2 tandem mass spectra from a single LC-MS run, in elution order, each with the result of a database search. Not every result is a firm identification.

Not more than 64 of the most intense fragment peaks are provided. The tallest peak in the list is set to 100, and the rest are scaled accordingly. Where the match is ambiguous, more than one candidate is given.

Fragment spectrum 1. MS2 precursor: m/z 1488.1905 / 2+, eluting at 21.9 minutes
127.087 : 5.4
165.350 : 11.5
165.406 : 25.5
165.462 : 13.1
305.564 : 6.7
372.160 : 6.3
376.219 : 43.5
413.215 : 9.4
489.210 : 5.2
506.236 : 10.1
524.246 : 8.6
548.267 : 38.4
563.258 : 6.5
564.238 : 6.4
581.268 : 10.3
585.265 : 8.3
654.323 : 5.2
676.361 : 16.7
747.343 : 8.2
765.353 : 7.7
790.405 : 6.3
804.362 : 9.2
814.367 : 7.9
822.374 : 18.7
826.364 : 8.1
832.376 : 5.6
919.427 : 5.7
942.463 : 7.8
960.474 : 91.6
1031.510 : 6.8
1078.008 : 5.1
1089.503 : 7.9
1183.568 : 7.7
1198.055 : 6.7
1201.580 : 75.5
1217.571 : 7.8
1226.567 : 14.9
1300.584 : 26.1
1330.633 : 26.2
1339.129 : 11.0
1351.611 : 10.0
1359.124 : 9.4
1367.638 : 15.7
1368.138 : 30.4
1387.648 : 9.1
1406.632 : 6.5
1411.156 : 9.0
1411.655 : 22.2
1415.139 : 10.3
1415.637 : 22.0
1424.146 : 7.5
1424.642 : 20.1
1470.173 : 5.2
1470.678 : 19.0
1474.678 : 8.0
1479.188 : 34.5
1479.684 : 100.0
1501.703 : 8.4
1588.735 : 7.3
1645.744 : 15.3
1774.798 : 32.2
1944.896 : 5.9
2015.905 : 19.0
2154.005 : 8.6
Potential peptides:
  GPSGPQGPSGPP(ox)GP(ox)KGNSGEP(ox)GAP(ox)GNKGDTGAK, probability 70%
Annotation:
a2	127.087
y4	376.219
int. P(ox)KGN	413.215
b6-H2O	506.236
b6	524.246
y6	548.267
b7-H2O	563.258
b7-NH3	564.238
b7	581.268
int. P(ox)GNKGD	585.265
y7	676.361
b9-H2O	747.343
b9	765.353
y8	790.405
b10-H2O	804.362
b10	822.374
b11	919.427
y10-H2O	942.463
y10	960.474
y11	1031.510
b13	1089.503
y13-H2O	1183.568
y26++	1198.055
y13	1201.580
y27-H2O++	1217.571
y27++	1226.567
b29++	1300.584
b15	1330.633
y29++	1339.129
y30-NH3++	1359.124
y30++	1367.638
y30++ isotope	1368.138
b16	1387.648
b32-NH3++	1406.632
y31++	1411.156
y31++ isotope	1411.655
b32++	1415.139
b32++ isotope	1415.637
y16	1474.678
precursor-H2O++	1479.188
precursor-NH3++	1479.684
b17	1501.703
b18	1588.735
b19	1645.744
b20	1774.798
b23	2015.905
y23	2154.005

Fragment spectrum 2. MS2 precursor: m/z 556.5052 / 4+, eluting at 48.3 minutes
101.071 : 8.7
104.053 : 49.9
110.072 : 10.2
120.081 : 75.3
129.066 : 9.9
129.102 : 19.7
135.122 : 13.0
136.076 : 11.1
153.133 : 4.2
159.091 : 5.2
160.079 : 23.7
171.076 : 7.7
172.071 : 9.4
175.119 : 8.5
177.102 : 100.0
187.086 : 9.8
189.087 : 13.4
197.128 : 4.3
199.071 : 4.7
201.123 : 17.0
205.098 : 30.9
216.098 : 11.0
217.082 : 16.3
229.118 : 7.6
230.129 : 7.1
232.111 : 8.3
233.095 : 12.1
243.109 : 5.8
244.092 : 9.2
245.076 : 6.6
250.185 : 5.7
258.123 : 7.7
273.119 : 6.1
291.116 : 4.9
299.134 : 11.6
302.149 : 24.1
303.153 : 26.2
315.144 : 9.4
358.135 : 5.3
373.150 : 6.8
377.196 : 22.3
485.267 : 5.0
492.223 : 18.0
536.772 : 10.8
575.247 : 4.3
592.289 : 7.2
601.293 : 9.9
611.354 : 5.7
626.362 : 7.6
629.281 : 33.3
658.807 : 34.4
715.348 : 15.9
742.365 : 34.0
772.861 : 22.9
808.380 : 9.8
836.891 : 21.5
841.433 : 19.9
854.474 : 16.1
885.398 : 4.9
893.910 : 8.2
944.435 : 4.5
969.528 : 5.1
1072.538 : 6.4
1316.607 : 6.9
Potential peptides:
  GFMTNGADIDECKVIHDVCR, probability 99%
Annotation:
int. GA-CO	101.071
imm. M	104.053
imm. H	110.072
imm. F	120.081
int. GA	129.066
int. NG	172.071
y1	175.119
a2	177.102
b2-H2O	187.086
int. DI-CO	201.123
b2	205.098
int. TN	216.098
int. DE-CO	217.082
int. DI	229.118
int. CK	232.111
int. MT	233.095
int. NGA	243.109
int. GAD	244.092
int. DE	245.076
int. TNG	273.119
y5++	315.144
int. NGAD	358.135
y3	377.196
y8++	485.267
y4	492.223
y9++	536.772
y10-H2O++	592.289
y10++	601.293
y5	629.281
y11++	658.807
y12++	715.348
y6	742.365
y13++	772.861
y14++	808.380
y15++	836.891
y7	841.433
y16-NH3++	885.398
y16++	893.910
y17++	944.435
y8	969.528
y9	1072.538
y11	1316.607

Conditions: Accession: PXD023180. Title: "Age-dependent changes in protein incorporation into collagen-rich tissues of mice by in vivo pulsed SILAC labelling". The sample material stems from Mus musculus. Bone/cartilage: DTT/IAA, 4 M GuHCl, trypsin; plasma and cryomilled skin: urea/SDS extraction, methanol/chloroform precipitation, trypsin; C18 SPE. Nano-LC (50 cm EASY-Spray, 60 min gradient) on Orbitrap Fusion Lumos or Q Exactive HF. Sample conditions: treatment: pulsed SILAC heavy lysine diet. The enzyme used for digestion was trypsin. The fragmentation method was HCD.